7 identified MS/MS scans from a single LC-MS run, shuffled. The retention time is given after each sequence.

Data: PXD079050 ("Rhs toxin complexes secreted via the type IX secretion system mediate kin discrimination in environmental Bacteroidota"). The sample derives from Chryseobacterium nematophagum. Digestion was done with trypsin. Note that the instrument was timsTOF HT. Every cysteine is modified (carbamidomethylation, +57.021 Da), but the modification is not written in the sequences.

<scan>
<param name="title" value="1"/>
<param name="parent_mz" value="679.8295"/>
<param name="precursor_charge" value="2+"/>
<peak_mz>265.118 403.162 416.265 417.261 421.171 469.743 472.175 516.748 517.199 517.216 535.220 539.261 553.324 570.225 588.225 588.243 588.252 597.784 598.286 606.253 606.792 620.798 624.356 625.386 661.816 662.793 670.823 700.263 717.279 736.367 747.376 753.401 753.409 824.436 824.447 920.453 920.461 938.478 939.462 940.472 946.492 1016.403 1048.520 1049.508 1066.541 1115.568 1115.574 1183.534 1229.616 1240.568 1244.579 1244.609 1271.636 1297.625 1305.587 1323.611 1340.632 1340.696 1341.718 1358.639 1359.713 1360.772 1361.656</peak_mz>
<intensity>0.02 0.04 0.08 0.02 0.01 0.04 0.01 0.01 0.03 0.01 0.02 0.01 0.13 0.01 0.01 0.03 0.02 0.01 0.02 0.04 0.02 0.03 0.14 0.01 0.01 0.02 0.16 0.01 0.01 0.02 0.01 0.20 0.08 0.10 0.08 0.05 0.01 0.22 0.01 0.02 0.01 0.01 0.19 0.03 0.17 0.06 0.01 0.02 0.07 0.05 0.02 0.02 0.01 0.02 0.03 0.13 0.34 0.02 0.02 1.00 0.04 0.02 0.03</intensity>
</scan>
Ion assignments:
| m/z | ion |
|---|---|
| 416.265 | y3 |
| 553.324 | y4 |
| 624.356 | y5 |
| 753.401 | y6 |
| 824.436 | y7 |
| 938.478 | y8 |
| 469.743 | y8^2 |
| 1066.541 | y9 |
| 1229.616 | y10 |
| 421.171 | b3 |
| 535.220 | b4 |
| 606.253 | b5 |
| 736.367 | y6-NH3 |
| 920.461 | y8-H2O |
| 1048.520 | y9-H2O |
| 1049.508 | y9-NH3 |
| 606.792 | y10-NH3^2 |
| 403.162 | b3-H2O |
| 517.199 | b4-H2O |
| 588.243 | b5-H2O |
| 717.279 | b6-H2O |
| 265.118 | a2 |
| 670.823 | parent-H2O^2 |
| 1358.639 | parent |
First choice: EYQNAEAHQLR 0.99
RT: 21.4 min

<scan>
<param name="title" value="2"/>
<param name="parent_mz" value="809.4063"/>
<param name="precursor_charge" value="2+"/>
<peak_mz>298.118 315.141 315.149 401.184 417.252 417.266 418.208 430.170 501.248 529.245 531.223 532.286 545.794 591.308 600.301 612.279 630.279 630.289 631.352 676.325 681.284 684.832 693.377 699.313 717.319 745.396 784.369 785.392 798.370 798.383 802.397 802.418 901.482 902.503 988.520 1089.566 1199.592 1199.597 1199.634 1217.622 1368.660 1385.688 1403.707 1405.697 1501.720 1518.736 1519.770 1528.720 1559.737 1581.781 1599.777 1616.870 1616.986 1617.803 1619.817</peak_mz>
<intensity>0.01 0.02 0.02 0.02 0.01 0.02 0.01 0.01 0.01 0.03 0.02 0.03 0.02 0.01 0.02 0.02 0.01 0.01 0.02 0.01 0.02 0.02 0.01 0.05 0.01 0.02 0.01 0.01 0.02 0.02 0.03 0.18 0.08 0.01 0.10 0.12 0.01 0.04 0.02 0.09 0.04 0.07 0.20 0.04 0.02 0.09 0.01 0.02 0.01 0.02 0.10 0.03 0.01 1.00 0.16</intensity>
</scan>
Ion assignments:
| m/z | ion |
|---|---|
| 417.252 | y3 |
| 532.286 | y4 |
| 631.352 | y5 |
| 745.396 | y6 |
| 802.418 | y7 |
| 901.482 | y8 |
| 988.520 | y9 |
| 1089.566 | y10 |
| 1217.622 | y11 |
| 1403.707 | y12 |
| 1518.736 | y13 |
| 401.184 | b3 |
| 529.245 | b4 |
| 630.289 | b5 |
| 717.319 | b6 |
| 785.392 | y7-NH3 |
| 1199.597 | y11-H2O |
| 600.301 | y11-H2O^2 |
| 1385.688 | y12-H2O |
| 1501.720 | y13-NH3 |
| 612.279 | b5-H2O |
| 699.313 | b6-H2O |
| 798.383 | b7-H2O |
| 501.248 | a4 |
| 1617.803 | parent |
| 430.170 | int(DWQ) |
| 531.223 | int(DWQT) |
First choice: VDWQTSVGNVDNKR 0.99
RT: 40.4 min

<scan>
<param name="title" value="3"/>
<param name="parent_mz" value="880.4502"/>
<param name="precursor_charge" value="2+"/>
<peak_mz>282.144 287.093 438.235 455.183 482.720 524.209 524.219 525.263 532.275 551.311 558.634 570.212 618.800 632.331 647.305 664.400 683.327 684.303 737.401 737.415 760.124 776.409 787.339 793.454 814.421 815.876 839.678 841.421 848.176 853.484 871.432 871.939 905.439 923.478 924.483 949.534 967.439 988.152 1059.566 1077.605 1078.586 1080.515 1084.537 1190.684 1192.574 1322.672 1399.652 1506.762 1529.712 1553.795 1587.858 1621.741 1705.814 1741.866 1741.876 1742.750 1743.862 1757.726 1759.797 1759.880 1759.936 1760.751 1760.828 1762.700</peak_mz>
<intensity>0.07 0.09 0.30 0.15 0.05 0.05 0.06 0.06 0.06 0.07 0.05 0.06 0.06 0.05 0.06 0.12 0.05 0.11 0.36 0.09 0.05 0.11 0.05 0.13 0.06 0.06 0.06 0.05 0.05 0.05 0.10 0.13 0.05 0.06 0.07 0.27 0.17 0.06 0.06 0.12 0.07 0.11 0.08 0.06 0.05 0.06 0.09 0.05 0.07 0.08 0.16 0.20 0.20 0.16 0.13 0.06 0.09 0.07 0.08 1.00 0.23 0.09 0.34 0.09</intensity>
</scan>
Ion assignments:
| m/z | ion |
|---|---|
| 438.235 | y3 |
| 551.311 | y4 |
| 664.400 | y5 |
| 793.454 | y6 |
| 949.534 | y8 |
| 1077.605 | y9 |
| 1190.684 | y10 |
| 737.401 | y13^2 |
| 1587.858 | y14 |
| 287.093 | b3 |
| 455.183 | b5 |
| 570.212 | b6 |
| 967.439 | b10 |
| 1322.672 | b13 |
| 776.409 | y6-NH3 |
| 1059.566 | y9-H2O |
| 814.421 | y15-NH3^2 |
| 871.432 | parent-H2O^2 |
| 871.939 | parent-NH3^2 |
| 1759.880 | parent |
| 525.263 | int(PADLQ) |
First choice: N(+0.98)GNPADLQGVELIYQK 0.85; or NGN(+0.98)PADLQGVELIYQK 0.10
These differ only in where the modification sits.
RT: 47.7 min

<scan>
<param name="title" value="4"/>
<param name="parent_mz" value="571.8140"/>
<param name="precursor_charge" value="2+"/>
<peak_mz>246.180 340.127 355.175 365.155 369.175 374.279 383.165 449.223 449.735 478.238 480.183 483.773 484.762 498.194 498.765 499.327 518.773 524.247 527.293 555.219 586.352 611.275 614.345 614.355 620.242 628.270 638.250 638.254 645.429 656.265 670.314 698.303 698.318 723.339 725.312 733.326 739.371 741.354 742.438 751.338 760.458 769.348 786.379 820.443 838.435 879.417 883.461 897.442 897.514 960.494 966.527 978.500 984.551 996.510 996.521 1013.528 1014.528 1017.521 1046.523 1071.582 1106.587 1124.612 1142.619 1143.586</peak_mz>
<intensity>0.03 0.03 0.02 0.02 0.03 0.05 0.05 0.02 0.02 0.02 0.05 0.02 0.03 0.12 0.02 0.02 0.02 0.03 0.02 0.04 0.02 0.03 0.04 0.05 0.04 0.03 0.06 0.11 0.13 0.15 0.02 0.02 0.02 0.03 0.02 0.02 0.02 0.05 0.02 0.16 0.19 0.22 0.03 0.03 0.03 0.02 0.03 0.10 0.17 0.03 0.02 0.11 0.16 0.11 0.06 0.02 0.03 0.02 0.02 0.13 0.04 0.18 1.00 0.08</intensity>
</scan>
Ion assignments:
| m/z | ion |
|---|---|
| 246.180 | y2 |
| 374.279 | y3 |
| 645.429 | y6 |
| 760.458 | y7 |
| 897.514 | y8 |
| 984.551 | y9 |
| 1071.582 | y10 |
| 383.165 | b4 |
| 498.194 | b5 |
| 555.219 | b6 |
| 656.265 | b7 |
| 769.348 | b8 |
| 897.442 | b9 |
| 449.223 | b9^2 |
| 996.510 | b10 |
| 498.765 | b10^2 |
| 742.438 | y7-H2O |
| 966.527 | y9-H2O |
| 483.773 | y9-H2O^2 |
| 527.293 | y10-H2O^2 |
| 365.155 | b4-H2O |
| 480.183 | b5-H2O |
| 638.254 | b7-H2O |
| 751.338 | b8-H2O |
| 879.417 | b9-H2O |
| 978.500 | b10-H2O |
| 355.175 | a4 |
| 628.270 | a7 |
| 741.354 | a8 |
| 1142.619 | parent |
| 340.127 | int(SHD) |
First choice: ASSHDGTIKVK 0.99
RT: 17.3 min

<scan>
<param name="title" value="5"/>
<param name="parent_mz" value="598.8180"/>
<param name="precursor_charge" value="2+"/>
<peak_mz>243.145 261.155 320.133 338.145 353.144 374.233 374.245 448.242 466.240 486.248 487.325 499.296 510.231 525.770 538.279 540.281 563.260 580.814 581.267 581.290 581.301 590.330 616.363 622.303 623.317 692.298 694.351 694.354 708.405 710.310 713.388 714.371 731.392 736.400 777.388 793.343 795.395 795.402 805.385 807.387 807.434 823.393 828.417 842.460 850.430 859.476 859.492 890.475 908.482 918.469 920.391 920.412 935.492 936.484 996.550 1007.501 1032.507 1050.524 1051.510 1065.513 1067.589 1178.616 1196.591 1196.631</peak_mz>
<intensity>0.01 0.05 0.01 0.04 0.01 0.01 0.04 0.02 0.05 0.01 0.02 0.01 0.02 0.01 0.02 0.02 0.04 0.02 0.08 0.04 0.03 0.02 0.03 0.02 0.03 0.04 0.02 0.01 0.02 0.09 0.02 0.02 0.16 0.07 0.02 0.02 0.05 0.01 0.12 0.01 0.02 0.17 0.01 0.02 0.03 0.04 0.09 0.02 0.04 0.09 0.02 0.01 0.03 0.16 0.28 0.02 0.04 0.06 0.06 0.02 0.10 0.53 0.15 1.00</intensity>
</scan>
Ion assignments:
| m/z | ion |
|---|---|
| 261.155 | y2 |
| 374.245 | y3 |
| 487.325 | y4 |
| 616.363 | y5 |
| 731.392 | y6 |
| 859.492 | y7 |
| 996.550 | y8 |
| 1067.589 | y9 |
| 338.145 | b3 |
| 466.240 | b4 |
| 581.267 | b5 |
| 710.310 | b6 |
| 823.393 | b7 |
| 936.484 | b8 |
| 1050.524 | b9 |
| 525.770 | b9^2 |
| 243.145 | y2-H2O |
| 713.388 | y6-H2O |
| 714.371 | y6-NH3 |
| 842.460 | y7-NH3 |
| 320.133 | b3-H2O |
| 563.260 | b5-H2O |
| 692.298 | b6-H2O |
| 805.385 | b7-H2O |
| 918.469 | b8-H2O |
| 1032.507 | b9-H2O |
| 795.402 | a7 |
| 908.482 | a8 |
| 1196.631 | parent |
| 510.231 | int(HKDE) |
First choice: EAHKDELINK 0.99
RT: 20.3 min

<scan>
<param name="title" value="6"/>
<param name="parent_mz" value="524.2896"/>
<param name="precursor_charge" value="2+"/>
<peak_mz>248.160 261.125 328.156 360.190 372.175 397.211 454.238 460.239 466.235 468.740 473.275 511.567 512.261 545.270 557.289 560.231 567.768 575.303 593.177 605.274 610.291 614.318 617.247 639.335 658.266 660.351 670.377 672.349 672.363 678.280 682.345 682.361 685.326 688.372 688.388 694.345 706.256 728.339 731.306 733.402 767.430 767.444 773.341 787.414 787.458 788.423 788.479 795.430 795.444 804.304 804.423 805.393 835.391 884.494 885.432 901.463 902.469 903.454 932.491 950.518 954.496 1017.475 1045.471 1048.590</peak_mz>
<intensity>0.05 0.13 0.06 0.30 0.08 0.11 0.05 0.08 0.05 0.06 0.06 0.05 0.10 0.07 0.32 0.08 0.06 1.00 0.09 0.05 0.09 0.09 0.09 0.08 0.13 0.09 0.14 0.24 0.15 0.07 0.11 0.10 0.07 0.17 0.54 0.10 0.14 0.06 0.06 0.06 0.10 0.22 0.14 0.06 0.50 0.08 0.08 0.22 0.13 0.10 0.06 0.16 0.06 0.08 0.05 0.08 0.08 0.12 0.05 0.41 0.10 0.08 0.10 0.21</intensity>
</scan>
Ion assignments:
| m/z | ion |
|---|---|
| 248.160 | y2 |
| 575.303 | y5 |
| 688.388 | y6 |
| 787.458 | y7 |
| 950.518 | y8 |
| 261.125 | b2 |
| 360.190 | b3 |
| 473.275 | b4 |
| 901.463 | b8 |
| 460.239 | y4-H2O |
| 557.289 | y5-H2O |
| 670.377 | y6-H2O |
| 902.469 | b8 M+1 |
First choice: PYVLPTETK 0.99
RT: 30.8 min

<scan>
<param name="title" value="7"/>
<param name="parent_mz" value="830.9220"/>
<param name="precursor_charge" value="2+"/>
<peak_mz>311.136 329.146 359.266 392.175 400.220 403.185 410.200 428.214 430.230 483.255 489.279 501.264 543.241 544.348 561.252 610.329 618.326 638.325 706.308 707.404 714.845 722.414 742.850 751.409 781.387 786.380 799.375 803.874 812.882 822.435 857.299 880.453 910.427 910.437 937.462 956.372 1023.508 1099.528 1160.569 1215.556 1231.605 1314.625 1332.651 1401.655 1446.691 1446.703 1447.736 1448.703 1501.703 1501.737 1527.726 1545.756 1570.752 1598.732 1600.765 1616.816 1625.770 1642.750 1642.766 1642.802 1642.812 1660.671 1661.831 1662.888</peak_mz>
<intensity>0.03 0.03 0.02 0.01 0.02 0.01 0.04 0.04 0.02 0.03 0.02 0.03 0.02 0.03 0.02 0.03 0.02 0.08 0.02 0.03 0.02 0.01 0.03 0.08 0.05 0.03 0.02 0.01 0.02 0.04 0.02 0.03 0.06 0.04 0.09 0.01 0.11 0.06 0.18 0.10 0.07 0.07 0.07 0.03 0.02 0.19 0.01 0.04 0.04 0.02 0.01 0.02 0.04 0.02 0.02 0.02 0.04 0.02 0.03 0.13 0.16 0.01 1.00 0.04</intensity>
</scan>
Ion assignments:
| m/z | ion |
|---|---|
| 489.279 | y4 |
| 618.326 | y5 |
| 781.387 | y6 |
| 910.427 | y7 |
| 1023.508 | y8 |
| 1160.569 | y9 |
| 1231.605 | y10 |
| 1332.651 | y11 |
| 1446.703 | y12 |
| 430.230 | b4 |
| 501.264 | b5 |
| 638.325 | b6 |
| 751.409 | b7 |
| 880.453 | b8 |
| 714.845 | y12-H2O^2 |
| 483.255 | b5-H2O |
| 610.329 | a6 |
| 400.220 | int(INTA) |
First choice: TINTAHIEYETVNR 0.99
RT: 36.1 min